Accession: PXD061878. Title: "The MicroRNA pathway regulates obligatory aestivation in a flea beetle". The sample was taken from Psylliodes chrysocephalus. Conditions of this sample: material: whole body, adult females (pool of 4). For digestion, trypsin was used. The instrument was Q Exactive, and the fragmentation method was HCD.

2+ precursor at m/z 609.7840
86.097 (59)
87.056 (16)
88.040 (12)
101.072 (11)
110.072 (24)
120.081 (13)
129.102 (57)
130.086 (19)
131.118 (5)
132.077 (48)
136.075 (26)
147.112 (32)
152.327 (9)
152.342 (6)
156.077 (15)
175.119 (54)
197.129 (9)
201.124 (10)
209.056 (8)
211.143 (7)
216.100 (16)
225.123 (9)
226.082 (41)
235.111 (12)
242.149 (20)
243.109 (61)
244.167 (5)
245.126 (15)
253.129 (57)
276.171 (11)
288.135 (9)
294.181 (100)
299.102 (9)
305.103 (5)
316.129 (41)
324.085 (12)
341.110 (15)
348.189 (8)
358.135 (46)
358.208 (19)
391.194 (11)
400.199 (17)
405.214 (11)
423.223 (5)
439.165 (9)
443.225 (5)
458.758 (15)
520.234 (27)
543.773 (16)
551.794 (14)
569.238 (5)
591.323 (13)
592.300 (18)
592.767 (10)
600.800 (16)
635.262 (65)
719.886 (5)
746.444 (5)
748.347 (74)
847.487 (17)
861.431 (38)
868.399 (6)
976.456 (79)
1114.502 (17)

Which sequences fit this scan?
NQDILDETDR
Certainty: 99%

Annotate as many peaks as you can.
  86.097 Imm-L/I
  87.056 a1
  88.040 Imm-D
  101.072 Imm-Q
  175.119 y1
  226.082 b2-NH3
  243.109 b2
  341.110 b3-NH3
  358.135 b3
  391.194 y3
  520.234 y4
  635.262 y5
  748.347 y6
  861.431 y7
  976.456 y8

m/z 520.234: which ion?
Assignment for m/z 520.234: y4, i.e. the last 4 residues (ETDR), charge 1+.

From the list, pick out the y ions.
y1, y3, y4, y5, y6, y7 and y8.